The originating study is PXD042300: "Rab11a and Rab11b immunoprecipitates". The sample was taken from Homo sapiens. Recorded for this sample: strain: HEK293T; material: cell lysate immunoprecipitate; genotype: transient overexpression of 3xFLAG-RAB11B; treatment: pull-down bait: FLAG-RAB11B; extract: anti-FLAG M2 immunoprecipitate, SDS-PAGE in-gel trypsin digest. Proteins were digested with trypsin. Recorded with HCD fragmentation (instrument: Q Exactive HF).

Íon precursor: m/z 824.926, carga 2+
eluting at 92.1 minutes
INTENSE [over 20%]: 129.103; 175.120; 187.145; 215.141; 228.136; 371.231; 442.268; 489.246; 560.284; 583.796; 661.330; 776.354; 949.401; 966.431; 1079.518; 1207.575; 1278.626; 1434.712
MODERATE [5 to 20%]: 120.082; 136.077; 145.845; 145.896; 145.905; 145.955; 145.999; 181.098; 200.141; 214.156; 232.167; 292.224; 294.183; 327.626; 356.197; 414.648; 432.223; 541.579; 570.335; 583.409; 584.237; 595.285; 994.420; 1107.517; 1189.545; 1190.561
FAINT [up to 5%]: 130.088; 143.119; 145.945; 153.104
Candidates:
* TIKAQIW(+31.99)DTAGQER (0.90)
Modified residues: dioxidation on W7
Formula: C70H113N21O25
Theoretical neutral mass: 1647.8216 Da
Intensity explained: 34%
Cleavages seen: 8 of 13
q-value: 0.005
Neutral mass: 1647.837 Da
Peak annotations:
ion	m/z
y1	175.120
y3	432.223
y4	489.246
y5	560.284
y6	661.330
y7	776.354
y9	1107.517
y12	1434.712
b2	215.141
a2	187.145